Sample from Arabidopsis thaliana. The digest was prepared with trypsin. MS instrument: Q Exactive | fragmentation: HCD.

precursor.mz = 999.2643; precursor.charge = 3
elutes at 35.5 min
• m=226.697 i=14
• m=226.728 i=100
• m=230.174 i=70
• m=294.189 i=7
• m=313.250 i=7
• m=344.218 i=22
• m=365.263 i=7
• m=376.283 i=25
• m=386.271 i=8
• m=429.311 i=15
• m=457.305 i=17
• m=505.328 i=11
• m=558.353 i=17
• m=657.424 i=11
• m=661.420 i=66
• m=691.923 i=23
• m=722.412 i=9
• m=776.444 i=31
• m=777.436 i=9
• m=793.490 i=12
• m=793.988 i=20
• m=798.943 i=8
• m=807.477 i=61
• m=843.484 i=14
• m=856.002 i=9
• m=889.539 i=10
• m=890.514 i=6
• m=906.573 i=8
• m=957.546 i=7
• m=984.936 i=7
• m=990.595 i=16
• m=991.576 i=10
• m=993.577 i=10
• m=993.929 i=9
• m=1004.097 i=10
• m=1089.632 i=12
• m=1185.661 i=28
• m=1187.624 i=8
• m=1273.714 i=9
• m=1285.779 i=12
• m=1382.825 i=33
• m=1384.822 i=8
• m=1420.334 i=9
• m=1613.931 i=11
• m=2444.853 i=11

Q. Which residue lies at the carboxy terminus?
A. Lysine [K].

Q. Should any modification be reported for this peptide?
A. Yes, report a TMT 6/10/11-plex tag on the N-terminus, a TMT 6/10/11-plex tag on K11, deamidation on N18 and a TMT 6/10/11-plex tag on K22.

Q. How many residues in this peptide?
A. Number of residues: 22.

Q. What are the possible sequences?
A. [TMT6plex]-NLTVGELNDAK[TMT6plex]PPVVTLN[Deamidated]GVEK[TMT6plex]
Posterior probability: 0.99

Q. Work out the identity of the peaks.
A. 230.174 whole tag, 294.189 y3-NH3²⁺, 344.218 b1, 376.283 y1, 429.311 a2, 457.305 b2, 505.328 y2, 558.353 b3, 657.424 b4, 661.420 y4, 691.923 y11²⁺, 776.444 y5, 777.436 y5+i, 798.943 b11-NH3²⁺, 807.477 b11²⁺, 843.484 b6, 856.002 b12²⁺, 889.539 y6, 990.595 y7, 993.577 precursor-NH3³⁺, 1089.632 y8, 1185.661 b9, 1285.779 y10, 1382.825 y11, 1613.931 b11

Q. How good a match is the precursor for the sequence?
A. With a calculated m/z of 999.2476, the error comes to +16.7 ppm.

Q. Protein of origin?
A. Chloride channel protein CLC-a (CLC-A, P92941), residues 586 to 607; number of other genes with the same peptide: 3.